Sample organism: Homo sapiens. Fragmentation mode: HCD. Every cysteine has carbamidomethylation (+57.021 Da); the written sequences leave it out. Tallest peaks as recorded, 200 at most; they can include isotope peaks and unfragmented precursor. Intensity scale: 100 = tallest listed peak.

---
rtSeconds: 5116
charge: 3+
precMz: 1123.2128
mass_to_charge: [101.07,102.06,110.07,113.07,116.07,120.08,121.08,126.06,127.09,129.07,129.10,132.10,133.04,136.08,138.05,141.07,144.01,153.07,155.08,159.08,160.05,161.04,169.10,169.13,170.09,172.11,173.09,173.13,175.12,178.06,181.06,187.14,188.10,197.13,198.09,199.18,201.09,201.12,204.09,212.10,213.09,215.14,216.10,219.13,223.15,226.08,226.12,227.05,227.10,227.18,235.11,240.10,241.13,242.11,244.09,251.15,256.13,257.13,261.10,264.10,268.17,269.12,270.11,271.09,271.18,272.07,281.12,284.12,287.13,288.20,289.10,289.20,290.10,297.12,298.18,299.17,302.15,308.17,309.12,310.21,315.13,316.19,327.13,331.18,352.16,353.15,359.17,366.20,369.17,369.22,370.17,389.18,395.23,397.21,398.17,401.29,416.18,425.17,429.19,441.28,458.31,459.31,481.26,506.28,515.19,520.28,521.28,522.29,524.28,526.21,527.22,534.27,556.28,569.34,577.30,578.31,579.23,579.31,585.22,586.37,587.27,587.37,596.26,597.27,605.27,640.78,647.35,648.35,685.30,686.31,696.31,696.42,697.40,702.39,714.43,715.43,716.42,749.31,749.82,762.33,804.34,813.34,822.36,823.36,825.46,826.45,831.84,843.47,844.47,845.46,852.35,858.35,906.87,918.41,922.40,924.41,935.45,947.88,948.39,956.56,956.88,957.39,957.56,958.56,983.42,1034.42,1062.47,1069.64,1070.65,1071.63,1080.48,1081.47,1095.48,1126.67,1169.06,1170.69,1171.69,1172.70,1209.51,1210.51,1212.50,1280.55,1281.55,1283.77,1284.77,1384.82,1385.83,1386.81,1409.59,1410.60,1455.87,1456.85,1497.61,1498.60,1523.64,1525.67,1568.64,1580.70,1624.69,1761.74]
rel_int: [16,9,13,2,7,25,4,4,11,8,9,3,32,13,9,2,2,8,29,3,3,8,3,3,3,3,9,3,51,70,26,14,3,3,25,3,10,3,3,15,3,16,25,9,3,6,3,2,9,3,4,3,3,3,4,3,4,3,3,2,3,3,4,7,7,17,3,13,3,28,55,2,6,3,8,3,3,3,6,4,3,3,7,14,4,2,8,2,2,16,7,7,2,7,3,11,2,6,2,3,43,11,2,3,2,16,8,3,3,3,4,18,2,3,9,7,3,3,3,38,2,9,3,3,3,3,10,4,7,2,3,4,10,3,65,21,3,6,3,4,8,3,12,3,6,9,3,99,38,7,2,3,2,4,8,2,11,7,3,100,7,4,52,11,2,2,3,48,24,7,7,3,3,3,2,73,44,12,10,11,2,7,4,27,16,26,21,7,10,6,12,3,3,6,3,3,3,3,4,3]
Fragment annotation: imm. Q at 101.07, imm. E at 102.06, imm. H at 110.07, a1 at 133.04, GT-H2O internal at 141.07, TA-H2O internal at 155.08, GT internal at 159.08, TA internal at 173.09, y1 at 175.12, TL-CO internal at 187.14, NT-CO internal at 188.10, TL-H2O internal at 197.13, NT-H2O internal at 198.09, LL-CO internal at 199.18, EA internal at 201.09, TL internal at 215.14, NT internal at 216.10, IH-CO internal at 223.15, EN-H2O internal at 226.08, QP internal at 226.12, PE internal at 227.10, LL internal at 227.18, EN internal at 244.09, IH internal at 251.15, QQ internal at 257.13, a2 at 261.10, NTA-H2O internal at 269.12, b2-H2O at 271.09, y2-NH3 at 271.18, b2-NH3 at 272.07, PEG internal at 284.12, NTA internal at 287.13, y2 at 288.20, b2 at 289.10, y2 13C at 289.20, b2 13C at 290.10, AEN-H2O internal at 297.12, TLT-H2O internal at 298.18, QGL internal at 299.17, GIH internal at 308.17, AEN internal at 315.13, TLT internal at 316.19, PEGI internal at 397.21, y3 at 401.29, AENT internal at 416.18, y4-NH3 at 441.28, y4 at 458.31, y4 13C at 459.31, b4 at 515.19, HICD internal at 526.21, PEGIH internal at 534.27, y5-NH3 at 569.34, y5 at 586.37, y5 13C at 587.37, PEGIHI internal at 647.35, b6 at 685.30, b6 13C at 686.31, y6-NH3 at 697.40, y6 at 714.43, y6 13C at 715.43, b13++ at 749.31, b13++ 13C at 749.82, b7-H2O at 804.34, b7 at 822.36, b7 13C at 823.36, y7-H2O at 825.46, y7-NH3 at 826.45, y7 at 843.47, y7 13C at 844.47, b8-NH3 at 918.41, b8 at 935.45, b17-H2O++ at 947.88, b17-H2O++ 13C at 948.39, y8 at 956.56, y8 13C at 957.56, y8 13C2 at 958.56, b18-H2O++ at 983.42, b19-NH3++ at 1034.42, y9 at 1069.64, y9 13C at 1070.65, y10 at 1170.69, y10 13C at 1171.69, y10 13C2 at 1172.70, b10 at 1210.51, y11 at 1283.77, y11 13C at 1284.77, y12 at 1384.82, y12 13C at 1385.83, b13 at 1497.61, b14 at 1568.64
Possible sequences: {"CQPEGIHICDGTEAENTATLTLLEQQGLIR": "99%"}
PTMs: only the fixed ones; Molecular formula: C140H231N41O51S2; Share of listed intensity explained: 69%; Bond coverage: 20 of 29; Precursor neutral mass: 3366.617 Da; Stretches of unproven order: C1-Q2, P3-E4, G5-I6, C9-D10, G11-E13, E15-A18